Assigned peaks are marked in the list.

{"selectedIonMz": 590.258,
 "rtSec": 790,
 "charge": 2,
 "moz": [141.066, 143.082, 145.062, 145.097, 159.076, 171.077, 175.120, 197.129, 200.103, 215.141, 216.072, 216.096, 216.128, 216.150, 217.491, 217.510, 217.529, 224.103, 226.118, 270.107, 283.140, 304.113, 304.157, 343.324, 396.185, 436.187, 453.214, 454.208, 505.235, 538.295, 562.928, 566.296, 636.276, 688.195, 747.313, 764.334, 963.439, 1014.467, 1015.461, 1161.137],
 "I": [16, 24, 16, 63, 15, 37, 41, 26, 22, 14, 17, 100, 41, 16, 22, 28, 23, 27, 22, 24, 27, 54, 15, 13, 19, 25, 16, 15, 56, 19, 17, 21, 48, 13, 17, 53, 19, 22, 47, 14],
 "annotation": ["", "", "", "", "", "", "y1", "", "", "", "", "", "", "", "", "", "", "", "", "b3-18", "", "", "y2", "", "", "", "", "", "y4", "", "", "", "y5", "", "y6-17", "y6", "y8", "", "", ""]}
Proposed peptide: ESAQQMSNER
Confidence: 99%
Modifications: none; Bonds covered: 6 of 9; Order not fixed by the main ion series: E1-S2, A3-Q4, S7-N8

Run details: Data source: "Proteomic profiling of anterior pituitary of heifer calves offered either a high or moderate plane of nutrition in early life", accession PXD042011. Sample source (organism): Bos taurus. Experimental condition: material: anterior pituitary; time: 21 weeks of age. Digest: trypsin. Setup: Q Exactive HF, HCD.